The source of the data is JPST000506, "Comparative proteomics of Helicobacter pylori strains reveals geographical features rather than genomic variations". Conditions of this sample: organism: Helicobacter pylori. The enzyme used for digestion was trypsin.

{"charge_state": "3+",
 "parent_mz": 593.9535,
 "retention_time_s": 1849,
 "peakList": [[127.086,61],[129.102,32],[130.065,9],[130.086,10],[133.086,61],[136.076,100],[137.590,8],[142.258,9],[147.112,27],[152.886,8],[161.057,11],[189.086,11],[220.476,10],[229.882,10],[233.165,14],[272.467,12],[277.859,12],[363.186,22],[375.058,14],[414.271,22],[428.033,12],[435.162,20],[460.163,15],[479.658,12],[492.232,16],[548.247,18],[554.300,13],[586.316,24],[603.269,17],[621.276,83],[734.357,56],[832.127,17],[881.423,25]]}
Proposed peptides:
  EDAHLLYGFLEESEK (confidence 90%)
Modifications: none
Monoisotopic mass: 1778.8363 Da
Error: +1.3 ppm
Matched intensity: 54%
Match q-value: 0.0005
Protein match: Holliday junction branch migration complex subunit RuvA (ruvA, Q9ZKW9)
Protein positions: 54-68
Protein's organism: Helicobacter pylori
Observed mass: 1778.839 Da
Order not fixed by the main ion series: E1-G8, S13-E14
Identified fragments: 136.08 [imm(Y)], 621.28 [y5], 734.36 [y6], 129.10 [y1-18], 147.11 [y1], 881.42 [y7], 363.19 [y3], 435.16 [b4-18], 548.25 [b5-18], 603.27 [y5-18], 492.23 [y4], 130.09 [y1-17]